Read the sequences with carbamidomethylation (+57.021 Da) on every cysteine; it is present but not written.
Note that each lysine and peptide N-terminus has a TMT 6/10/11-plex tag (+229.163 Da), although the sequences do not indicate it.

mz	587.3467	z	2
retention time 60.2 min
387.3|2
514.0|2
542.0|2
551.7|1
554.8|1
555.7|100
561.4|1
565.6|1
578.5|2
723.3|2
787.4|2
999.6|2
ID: M[Oxidation]ALPELVR
Est. probability: 90%
Modifications: oxidation on M1 | Formula: C49[13C]4H93N12[15N]O14S | Calculated mass: 1172.6790 Da | Explained intensity: 8% | Backbone bonds with an ion: 3 of 7 | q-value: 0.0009 | Species: Homo sapiens | Residues the ladder does not order: M1-L3, P4-E5, L6-V7
Fragment matches:
y3	387.3
b3	561.4
b5	787.4
b7	999.6
prec-H2O(2+)	578.5

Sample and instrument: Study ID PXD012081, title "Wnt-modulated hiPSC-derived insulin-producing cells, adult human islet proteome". The sample was sourced from Homo sapiens. Conditions of this sample: run type: fraction series; material: hiPSC-derived pancreatic endocrine cells and adult pancreatic islets (mixed in TMT pool); extract: basic pH reversed-phase peptide fraction. Enzyme: trypsin. Recorded with CID fragmentation (instrument: Orbitrap Fusion). Expect fragment mass errors of up to 0.5 m/z.